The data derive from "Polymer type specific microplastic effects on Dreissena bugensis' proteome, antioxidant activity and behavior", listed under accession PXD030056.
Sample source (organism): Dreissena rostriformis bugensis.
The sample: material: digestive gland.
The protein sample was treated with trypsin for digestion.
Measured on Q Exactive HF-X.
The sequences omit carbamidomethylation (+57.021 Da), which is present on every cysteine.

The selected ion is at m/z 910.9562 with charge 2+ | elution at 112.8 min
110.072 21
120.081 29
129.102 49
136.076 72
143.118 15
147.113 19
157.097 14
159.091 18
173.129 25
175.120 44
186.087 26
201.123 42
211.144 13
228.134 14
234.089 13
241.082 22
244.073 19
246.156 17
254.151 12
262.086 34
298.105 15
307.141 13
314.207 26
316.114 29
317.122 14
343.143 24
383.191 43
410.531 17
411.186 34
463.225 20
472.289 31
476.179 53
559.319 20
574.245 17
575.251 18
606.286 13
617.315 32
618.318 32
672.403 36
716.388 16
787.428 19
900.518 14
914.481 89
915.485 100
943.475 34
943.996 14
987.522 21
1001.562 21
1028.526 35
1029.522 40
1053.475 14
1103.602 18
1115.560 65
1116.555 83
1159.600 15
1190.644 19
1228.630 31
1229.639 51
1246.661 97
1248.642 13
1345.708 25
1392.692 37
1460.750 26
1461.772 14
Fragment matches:
175.120: y1 +R
472.289: y4 +PLS
559.319: y5 +S
672.403: y6 +L
787.428: y7 +D
900.518: y8 +L
1001.562: y9 +T
1246.661: y12 +GST
1345.708: y13 +V
1460.750: y14 +D
262.086: b2 +CT
476.179: b4 +VD
575.251: b5 +V
1228.630: y12-H2O
1229.639: y12-NH3
244.073: b2-H2O
343.143: b3-H2O
234.089: a2
Top hit: CTVDVGSTTLDLSPLSR (high, 99%)
Modifications: only the fixed ones
Monoisotopic mass: 1819.8986 Da
Error: -0.4 ppm
Bond coverage: 11 of 16
Source protein: MRH domain-containing protein (DPMN_052480, A0A9D4HRB5)
Residues: 246-262
Neutral mass: 1819.898 Da
Stretches of unproven order: C1-T2, G6-T8, P14-S16